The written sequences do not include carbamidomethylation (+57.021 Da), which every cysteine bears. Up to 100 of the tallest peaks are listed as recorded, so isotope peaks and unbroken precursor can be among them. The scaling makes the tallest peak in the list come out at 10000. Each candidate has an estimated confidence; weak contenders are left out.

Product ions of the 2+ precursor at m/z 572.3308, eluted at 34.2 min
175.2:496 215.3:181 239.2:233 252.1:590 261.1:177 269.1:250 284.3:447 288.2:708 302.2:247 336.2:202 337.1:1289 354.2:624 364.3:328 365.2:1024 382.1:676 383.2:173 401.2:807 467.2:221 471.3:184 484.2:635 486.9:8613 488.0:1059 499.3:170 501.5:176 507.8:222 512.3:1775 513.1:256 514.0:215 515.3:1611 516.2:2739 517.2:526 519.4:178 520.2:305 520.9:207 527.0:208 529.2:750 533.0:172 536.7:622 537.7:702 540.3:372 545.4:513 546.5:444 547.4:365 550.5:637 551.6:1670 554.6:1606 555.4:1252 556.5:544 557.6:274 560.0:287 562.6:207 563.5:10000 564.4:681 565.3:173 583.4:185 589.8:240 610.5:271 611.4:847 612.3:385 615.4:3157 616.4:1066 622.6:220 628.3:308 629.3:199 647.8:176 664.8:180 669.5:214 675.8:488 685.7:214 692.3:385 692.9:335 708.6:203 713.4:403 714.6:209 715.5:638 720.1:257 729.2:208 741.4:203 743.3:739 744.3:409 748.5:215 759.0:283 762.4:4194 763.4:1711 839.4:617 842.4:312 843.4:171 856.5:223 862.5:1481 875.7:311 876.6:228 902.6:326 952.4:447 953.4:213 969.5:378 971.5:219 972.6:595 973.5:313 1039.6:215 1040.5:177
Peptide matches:
#1 NGPIFVDLIR (prob. 0.99)
Modified residues: none
Mass error: +2.0 ppm
Explained intensity: 63%
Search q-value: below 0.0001
Ion assignments: y1 at 175.2, b3-NH3 at 252.1, b3 at 269.1, y2 at 288.2, a4 at 354.2, b4-NH3 at 365.2, b4 at 382.1, y3 at 401.2, y8²⁺ at 486.9, b5-NH3 at 512.3, y9²⁺ at 515.3, y4 at 516.2, y4 13C at 517.2, b5 at 529.2, prec-H2O²⁺ at 563.5, b6-NH3 at 611.4, b6-NH3 13C at 612.3, y5 at 615.4, y5 13C at 616.4, b6 at 628.3, b7 at 743.3, b7 13C at 744.3, y6 at 762.4, y6 13C at 763.4, b8-NH3 at 839.4, b8 at 856.5, b9-NH3 at 952.4, b9-NH3 13C at 953.4, b9 at 969.5, y8 at 972.6, y8 13C at 973.5

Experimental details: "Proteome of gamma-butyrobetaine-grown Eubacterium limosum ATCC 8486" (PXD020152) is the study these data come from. The biological source of the sample is Eubacterium limosum. The sample: strain: ATCC 8486; genome: CP019962.1; material: cells; treatment: gamma-butyrobetaine as growth substrate; dose: 50 mM; medium: defined anaerobic low salt medium. Enzymatic digestion was performed using trypsin. The measurements were made on Orbitrap Fusion. Expect fragment mass errors of up to 0.5 m/z.